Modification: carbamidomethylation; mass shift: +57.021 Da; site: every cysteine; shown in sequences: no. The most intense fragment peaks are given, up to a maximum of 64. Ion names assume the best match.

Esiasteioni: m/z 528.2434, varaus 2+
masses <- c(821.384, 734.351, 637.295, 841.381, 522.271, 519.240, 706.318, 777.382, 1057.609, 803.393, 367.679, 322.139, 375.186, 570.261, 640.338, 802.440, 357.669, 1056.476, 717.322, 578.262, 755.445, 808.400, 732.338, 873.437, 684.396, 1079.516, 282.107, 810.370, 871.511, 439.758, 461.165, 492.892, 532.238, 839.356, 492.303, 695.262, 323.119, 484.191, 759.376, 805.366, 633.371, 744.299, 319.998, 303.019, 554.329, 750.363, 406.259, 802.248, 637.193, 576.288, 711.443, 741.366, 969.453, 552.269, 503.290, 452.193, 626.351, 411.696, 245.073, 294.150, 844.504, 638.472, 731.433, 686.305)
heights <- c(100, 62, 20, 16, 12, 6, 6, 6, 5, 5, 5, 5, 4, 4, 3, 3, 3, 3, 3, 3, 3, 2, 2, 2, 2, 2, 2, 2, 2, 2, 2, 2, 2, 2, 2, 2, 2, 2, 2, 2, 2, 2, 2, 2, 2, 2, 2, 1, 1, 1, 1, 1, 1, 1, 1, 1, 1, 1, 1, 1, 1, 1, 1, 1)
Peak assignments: y4 at 522.271, y5 +D at 637.295, y6 +P at 734.351, y6++ at 367.679, y7 +S at 821.384, b3 +SFS at 322.139, y6-NH3 at 717.322, a3 at 294.150, precursor-H2O++ at 519.240
Suggested sequence: SFSPDFAER (90%)
Calculated monoisotopic mass: 1054.4720 Da | Precursor error: +0.3 ppm | Cleavages seen: 4 of 8 | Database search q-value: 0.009

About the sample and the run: Derived from Phytophthora nicotianae. The sample: material: zoospore flagella membrane fraction; time: zoospore stage; medium: V8 liquid medium, then 2% water agar for 7 days, zoospores released in water; extract: membrane-enriched (Mem-PER), SDS-PAGE gel band in-gel tryptic digest. The protein sample was treated with trypsin for digestion. The instrument used was timsTOF Pro.